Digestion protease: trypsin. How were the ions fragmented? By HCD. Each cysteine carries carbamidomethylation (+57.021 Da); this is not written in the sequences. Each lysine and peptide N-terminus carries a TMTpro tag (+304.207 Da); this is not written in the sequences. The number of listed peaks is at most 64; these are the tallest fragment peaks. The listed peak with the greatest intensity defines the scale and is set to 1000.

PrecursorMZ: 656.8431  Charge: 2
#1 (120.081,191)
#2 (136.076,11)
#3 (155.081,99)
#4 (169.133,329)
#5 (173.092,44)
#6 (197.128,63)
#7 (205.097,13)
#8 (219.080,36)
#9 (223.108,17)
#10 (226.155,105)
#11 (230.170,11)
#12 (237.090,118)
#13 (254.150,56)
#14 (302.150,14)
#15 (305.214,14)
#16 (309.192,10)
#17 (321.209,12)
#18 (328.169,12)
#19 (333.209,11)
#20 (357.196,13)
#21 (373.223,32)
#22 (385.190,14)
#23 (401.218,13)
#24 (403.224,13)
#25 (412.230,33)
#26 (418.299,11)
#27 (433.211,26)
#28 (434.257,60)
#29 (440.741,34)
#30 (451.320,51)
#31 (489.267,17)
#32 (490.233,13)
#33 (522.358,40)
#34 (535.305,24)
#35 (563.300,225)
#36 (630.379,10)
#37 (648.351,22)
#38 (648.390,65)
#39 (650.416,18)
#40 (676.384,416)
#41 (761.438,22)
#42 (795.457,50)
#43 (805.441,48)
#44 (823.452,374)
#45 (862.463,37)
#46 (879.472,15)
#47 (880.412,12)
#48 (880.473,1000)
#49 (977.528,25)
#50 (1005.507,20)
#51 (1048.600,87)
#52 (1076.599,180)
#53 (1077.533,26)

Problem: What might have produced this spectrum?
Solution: EEIFGPVMS (almost certain, 99%)

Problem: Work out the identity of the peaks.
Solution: [(237.09, "y2"), (433.21, "y4"), (490.23, "y5"), (434.26, "b1"), (563.30, "b2"), (676.38, "b3"), (823.45, "b4"), (880.47, "b5"), (977.53, "b6"), (1076.60, "b7"), (219.08, "y2-H2O"), (805.44, "b4-H2O"), (862.46, "b5-H2O"), (535.31, "a2"), (648.39, "a3"), (795.46, "a4"), (1048.60, "a7"), (155.08, "internal GP"), (169.13, "internal PV-CO"), (197.13, "internal PV"), (205.10, "internal FG"), (254.15, "internal GPV"), (302.15, "internal FGP"), (328.17, "internal PVM"), (385.19, "internal GPVM"), (401.22, "internal FGPV"), (120.08, "imm(F)"), (305.21, "intact tag")]

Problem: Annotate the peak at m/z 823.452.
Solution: m/z 823.452 is due to b4, that is, the first 4 residues (EEIF), charge 1+.